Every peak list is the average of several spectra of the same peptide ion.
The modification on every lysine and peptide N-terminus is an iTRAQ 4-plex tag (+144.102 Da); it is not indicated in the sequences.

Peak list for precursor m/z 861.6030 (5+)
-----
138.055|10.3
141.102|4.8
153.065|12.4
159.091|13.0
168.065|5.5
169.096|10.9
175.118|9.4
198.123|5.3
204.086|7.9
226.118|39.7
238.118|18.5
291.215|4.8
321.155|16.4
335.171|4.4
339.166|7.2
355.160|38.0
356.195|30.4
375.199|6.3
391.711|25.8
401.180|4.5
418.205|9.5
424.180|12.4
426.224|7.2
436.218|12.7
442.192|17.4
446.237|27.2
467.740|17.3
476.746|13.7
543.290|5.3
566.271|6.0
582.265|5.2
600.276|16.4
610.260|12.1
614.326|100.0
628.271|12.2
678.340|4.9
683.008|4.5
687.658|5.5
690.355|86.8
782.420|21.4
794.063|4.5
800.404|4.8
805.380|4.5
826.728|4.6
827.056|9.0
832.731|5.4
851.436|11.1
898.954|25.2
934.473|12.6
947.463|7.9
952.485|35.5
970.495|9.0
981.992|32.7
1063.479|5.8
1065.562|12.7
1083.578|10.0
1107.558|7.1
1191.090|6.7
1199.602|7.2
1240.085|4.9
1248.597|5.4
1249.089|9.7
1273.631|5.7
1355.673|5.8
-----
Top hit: TEAPAPASTIPQESWPGPTT(ph)PS(ph)PTSRPPWAVDPAFAER, 0.60; else TEAPAPASTIPQESWPGPT(ph)TPS(ph)PTSRPPWAVDPAFAER, 0.10; else TEAPAPASTIPQES(ph)WPGPTTPS(ph)PTSRPPWAVDPAFAER, 0.10
Same sequence; the site is what is uncertain.
Identified fragments under the best match: 175.118 y_1, 690.355 y_6, 805.380 y_7, 1355.673 y_12, 678.340 y_12++, 898.954 y_16++, 687.658 y_18+++, 375.199 b_2, 446.237 b_3, 543.290 b_4, 614.326 b_5, 782.420 b_7, 970.495 b_9, 1083.578 b_10, 981.992 y_18-H3PO4++, 1248.597 y_23-H3PO4++, 851.436 b_8-H2O, 952.485 b_9-H2O, 1065.562 b_10-H2O, 141.102 internal AP-CO, 169.096 internal AP, 198.123 internal PQ-CO, 226.118 internal PQ, 355.160 internal PQE, 442.192 internal PQES, 628.271 internal PQESW, 159.091 imm W, 1249.089 y_23-H3PO4++ isotope

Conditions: Biological source: Mus musculus. Peptide fragmentation: HCD.